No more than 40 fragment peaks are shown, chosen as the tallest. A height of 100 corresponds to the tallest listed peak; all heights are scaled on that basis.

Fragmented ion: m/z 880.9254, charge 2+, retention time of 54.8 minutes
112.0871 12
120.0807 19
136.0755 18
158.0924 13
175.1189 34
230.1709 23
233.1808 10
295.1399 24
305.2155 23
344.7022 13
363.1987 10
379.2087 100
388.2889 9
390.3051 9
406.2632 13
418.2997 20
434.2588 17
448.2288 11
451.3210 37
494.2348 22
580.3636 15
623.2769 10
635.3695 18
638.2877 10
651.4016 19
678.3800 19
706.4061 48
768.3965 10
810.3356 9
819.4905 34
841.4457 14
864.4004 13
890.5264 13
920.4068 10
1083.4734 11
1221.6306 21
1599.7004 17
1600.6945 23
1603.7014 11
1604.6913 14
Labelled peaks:
175.1189 → y1
379.2087 → y3
494.2348 → y4
623.2769 → y5
920.4068 → y8
1083.4734 → y9
418.2997 → b1
678.3800 → b3
841.4457 → b4
158.0924 → y1-NH3
390.3051 → a1
112.0871 → R-NH3 immonium
120.0807 → F immonium
136.0755 → Y immonium
305.2155 → whole tag
ID: (tmtpro)-LMEYPAEEN(deam)GFR
Match confidence: 0.99
Theoretical neutral mass: 1759.8412 Da
Precursor mass error: -2.8 ppm
Matched intensity: 43%
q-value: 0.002
Protein match: Autophagy protein 5 (ATG5, Q9H1Y0)
Residues: 172-183
Protein's organism: Homo sapiens
Order not shown by the fragments: M2-E3, P5-E7, G10-F11

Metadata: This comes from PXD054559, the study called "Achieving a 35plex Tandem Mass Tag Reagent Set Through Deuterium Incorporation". The sample was obtained from Homo sapiens. The sample: material: cells. The digestion used trypsin. The peptide ions were fragmented by HCD.